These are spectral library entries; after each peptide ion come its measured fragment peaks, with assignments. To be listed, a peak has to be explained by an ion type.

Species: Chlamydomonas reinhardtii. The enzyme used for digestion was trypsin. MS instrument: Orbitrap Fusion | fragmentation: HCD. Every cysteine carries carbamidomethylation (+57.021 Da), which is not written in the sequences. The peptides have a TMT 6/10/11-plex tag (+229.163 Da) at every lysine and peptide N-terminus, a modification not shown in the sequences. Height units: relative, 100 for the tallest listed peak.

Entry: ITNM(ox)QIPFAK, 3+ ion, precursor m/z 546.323
- 120.08	2 (Imm-F)
- 217.13	5 (int(PF-CO))
- 230.17	4 (whole tag)
- 245.13	3 (int(PF))
- 276.10	2 (int(M(ox)Q))
- 343.26	2 (b1)
- 346.22	11 (y4++)
- 376.28	10 (y1)
- 444.30	2 (b2)
- 447.31	18 (y2)
- 558.35	23 (b3)
- 594.38	13 (y3)
- 641.39	3 (b4-CH4SO)
- 691.44	100 (y4)
- 705.38	15 (b4)
- 769.44	9 (b5-CH4SO)
- 805.44	5 (a5)
- 833.44	32 (b5)
- 882.52	3 (b6-CH4SO)
- 918.52	2 (a6)
- 946.52	7 (b6)
Estimated confidence: 99%

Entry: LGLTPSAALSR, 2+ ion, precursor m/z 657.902
- 175.12	55 (y1)
- 230.17	100 (whole tag)
- 245.12	16 (y2-NH3)
- 315.26	26 (a1)
- 343.25	43 (b1)
- 400.28	24 (b2)
- 513.36	32 (b3)
- 614.41	66 (b4)
- 701.40	41 (y7)
- 802.44	34 (y8)
- 869.53	19 (b7)
- 915.52	14 (y9)
- 940.57	44 (b8)
- 972.55	98 (y10)
- 1053.65	15 (b9)
Estimated confidence: 99%

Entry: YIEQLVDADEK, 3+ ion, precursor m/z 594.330
- 136.08	27 (Imm-Y)
- 230.17	61 (whole tag)
- 376.28	100 (y1)
- 505.32	41 (y2)
- 620.35	25 (y3)
- 635.37	18 (b3)
- 691.39	16 (y4)
- 735.43	22 (a4)
- 763.41	60 (b4)
- 806.41	43 (y5)
- 876.50	43 (b5)
Estimated confidence: 98%

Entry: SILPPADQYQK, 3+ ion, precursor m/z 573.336
- 136.08	10 (Imm-Y)
- 230.17	13 (whole tag)
- 244.09	4 (int(DQ))
- 376.28	32 (y1)
- 381.18	14 (int(PPAD))
- 430.29	20 (b2)
- 487.31	11 (y2-NH3)
- 504.34	38 (y2)
- 509.24	9 (int(PPADQ))
- 515.38	5 (a3)
- 543.37	100 (b3)
- 588.32	5 (y8++)
- 640.43	4 (b4)
- 667.40	30 (y3)
- 778.43	11 (y4-NH3)
- 795.46	5 (y4)
- 808.52	10 (b6)
- 910.49	5 (y5)
- 923.54	13 (b7)
- 1051.60	7 (b8)
Estimated confidence: 98%

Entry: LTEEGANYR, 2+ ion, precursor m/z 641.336
- 136.08	29 (Imm-Y)
- 158.09	16 (y1-NH3)
- 175.12	60 (y1)
- 230.17	79 (whole tag)
- 315.26	27 (a1)
- 321.16	18 (y2-NH3)
- 343.25	40 (b1)
- 435.20	12 (y3-NH3)
- 444.30	13 (b2)
- 573.35	29 (b3)
- 580.29	56 (y5)
- 632.33	37 (precursor-H2O++)
- 674.39	9 (a4)
- 702.39	44 (b4)
- 709.33	40 (y6)
- 759.41	40 (b5)
- 802.45	14 (a6)
- 830.45	52 (b6)
- 838.37	22 (y7)
- 916.50	13 (a7)
- 939.42	100 (y8)
- 944.49	85 (b7)
Estimated confidence: 99%